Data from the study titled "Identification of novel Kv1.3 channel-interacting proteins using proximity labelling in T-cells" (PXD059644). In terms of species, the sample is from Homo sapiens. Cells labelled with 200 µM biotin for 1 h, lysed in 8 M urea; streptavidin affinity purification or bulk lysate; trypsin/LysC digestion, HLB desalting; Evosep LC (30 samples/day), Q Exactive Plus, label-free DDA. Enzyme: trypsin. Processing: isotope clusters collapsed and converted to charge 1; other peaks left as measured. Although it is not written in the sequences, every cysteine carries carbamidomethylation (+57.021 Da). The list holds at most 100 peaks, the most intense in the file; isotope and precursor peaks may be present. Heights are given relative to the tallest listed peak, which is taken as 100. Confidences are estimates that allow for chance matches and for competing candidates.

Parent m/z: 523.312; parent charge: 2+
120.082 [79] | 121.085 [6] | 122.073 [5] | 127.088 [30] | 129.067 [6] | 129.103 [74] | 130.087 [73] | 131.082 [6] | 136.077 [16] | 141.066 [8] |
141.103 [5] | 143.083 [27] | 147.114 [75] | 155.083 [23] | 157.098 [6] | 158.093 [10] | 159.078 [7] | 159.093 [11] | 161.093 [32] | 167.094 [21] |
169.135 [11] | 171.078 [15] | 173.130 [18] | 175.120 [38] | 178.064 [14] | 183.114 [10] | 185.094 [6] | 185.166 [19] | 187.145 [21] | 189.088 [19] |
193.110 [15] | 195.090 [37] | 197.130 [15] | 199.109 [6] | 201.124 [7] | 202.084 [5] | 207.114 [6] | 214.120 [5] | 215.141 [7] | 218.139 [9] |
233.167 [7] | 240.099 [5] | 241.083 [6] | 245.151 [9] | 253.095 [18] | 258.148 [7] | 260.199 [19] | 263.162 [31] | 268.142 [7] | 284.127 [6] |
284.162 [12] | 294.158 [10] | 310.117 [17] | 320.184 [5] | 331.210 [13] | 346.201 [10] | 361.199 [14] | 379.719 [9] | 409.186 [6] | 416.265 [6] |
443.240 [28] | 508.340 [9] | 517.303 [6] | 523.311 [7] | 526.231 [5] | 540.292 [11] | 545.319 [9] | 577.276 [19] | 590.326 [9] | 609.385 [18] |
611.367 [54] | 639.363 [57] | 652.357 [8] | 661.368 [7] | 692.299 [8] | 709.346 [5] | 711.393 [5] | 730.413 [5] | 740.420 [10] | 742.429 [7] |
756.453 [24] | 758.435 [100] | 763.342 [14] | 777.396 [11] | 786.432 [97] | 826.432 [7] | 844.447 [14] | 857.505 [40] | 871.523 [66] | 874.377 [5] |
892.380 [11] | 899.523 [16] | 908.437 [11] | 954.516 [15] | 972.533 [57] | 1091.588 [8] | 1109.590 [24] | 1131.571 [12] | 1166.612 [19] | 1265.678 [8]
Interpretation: GTQRPVFLK (99%)
Mods: none
Molecular formula: C48H80N14O12
Monoisotopic mass: 1044.6080 Da
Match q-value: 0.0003
Source protein: Cation-independent mannose-6-phosphate receptor (IGF2R, P11717)
Protein positions: 1336-1344
Taxon: Homo sapiens
Fragment annotation: y1 at 147.114 | y2 at 260.199 | b2 at 159.078 | b4 at 443.240 | b5 at 540.292 | b6 at 639.363 | b6²⁺ at 320.184 | b7 at 786.432 | b8 at 899.523 | y1-H2O at 129.103 | y1-NH3 at 130.087 | b2-H2O at 141.066 | a2 at 131.082 | a6 at 611.367 | a7 at 758.435 | a8 at 871.523 | imm F at 120.082 | imm F+i at 121.085